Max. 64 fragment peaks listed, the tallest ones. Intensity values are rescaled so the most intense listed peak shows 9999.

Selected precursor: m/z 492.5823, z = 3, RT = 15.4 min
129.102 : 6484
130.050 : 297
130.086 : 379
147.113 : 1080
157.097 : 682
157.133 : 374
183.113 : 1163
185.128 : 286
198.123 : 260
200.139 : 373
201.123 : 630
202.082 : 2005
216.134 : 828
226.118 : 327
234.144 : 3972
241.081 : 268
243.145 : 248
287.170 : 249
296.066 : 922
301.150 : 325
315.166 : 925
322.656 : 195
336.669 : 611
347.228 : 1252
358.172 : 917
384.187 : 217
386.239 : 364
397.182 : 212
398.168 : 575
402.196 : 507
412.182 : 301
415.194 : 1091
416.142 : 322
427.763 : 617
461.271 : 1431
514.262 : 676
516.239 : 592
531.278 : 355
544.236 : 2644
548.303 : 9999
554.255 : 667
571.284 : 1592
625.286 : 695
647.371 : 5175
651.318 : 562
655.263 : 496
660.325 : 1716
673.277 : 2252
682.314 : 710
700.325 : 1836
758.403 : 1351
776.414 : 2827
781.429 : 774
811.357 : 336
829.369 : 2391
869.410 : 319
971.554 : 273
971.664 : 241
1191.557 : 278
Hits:
- GVKNDGEEVSNISK (high)
Modifications: none | Elemental formula: C60H102N18O25 | Calculated monoisotopic mass: 1474.7264 Da | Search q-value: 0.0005 | Protein match: Importin beta-3 subunit (SS50377_15117, V6LKJ9) | Location: 1002-1015 | Protein's organism: Spironucleus salmonicida | Order taken from the database: G1-V2, N4-D5
Assignments: {"129.102": "a2", "130.086": "y1-NH3", "147.113": "y1", "157.097": "b2", "183.113": "internal-IS-H2O", "201.123": "internal-IS", "202.082": "internal-SN", "216.134": "y2-H2O", "234.144": "y2", "243.145": "internal-KN", "301.150": "internal-VSN", "315.166": "internal-SNI", "347.228": "y3", "358.172": "internal-KND", "402.196": "internal-SNIS", "415.194": "internal-KNDG", "416.142": "internal-NDGE", "461.271": "y4", "514.262": "b5", "531.278": "y5-NH3", "548.303": "y5", "554.255": "b6-NH3", "571.284": "b6", "647.371": "y6", "651.318": "y12-H2O++", "660.325": "y12++", "682.314": "b7-H2O", "700.325": "b7", "758.403": "y7-H2O", "776.414": "y7", "811.357": "b8-H2O", "829.369": "b8", "1191.557": "y11"}

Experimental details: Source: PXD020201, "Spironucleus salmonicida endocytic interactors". The biological source of the sample is Spironucleus salmonicida. Sample conditions: extract: native anti-HA co-immunoprecipitation eluate. The digesting enzyme was trypsin. Instrument: Orbitrap Fusion Lumos.